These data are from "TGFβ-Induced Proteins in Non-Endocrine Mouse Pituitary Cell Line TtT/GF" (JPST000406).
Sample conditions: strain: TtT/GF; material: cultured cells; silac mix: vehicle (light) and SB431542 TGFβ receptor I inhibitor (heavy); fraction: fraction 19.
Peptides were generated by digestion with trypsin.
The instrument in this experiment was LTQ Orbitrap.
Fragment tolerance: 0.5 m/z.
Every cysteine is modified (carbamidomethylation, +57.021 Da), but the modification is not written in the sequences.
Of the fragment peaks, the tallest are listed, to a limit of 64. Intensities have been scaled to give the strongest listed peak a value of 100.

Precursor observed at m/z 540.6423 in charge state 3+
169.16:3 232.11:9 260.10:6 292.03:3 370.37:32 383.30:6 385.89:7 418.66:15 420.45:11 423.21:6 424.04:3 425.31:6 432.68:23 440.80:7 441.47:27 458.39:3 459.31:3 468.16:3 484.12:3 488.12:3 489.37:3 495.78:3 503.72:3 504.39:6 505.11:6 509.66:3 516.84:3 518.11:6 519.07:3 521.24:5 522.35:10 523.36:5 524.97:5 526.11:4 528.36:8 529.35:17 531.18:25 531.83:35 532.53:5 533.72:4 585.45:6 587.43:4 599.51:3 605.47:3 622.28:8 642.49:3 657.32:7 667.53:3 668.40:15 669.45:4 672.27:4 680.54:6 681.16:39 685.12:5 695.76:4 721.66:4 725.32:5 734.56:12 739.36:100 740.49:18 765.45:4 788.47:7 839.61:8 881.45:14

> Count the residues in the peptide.
14 residues in total.

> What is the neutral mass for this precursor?
1618.905 Da, the result of (m/z minus 1.00728) times 3.

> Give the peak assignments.
y5 = 585.45; y6 = 642.49; y7 = 739.36; y7++ = 370.37; y10++ = 531.83; y11++ = 599.51; y12++ = 681.16; b2 = 260.10; b3 = 423.21; b7 = 881.45; b7++ = 441.47; b13++ = 734.56; a2 = 232.11; a4 = 529.35; b7-NH3++ or b7-H2O++ = 432.68; y7 iso1 = 740.49

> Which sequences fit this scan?
CVYK(+6.02)PVQPGPHVVK(+6.02)
Chance of being right: 0.99

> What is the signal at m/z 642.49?
Ion: y6. m/z: 642.49. Corresponds to the last 6 residues (GPHVVK), charge 1+.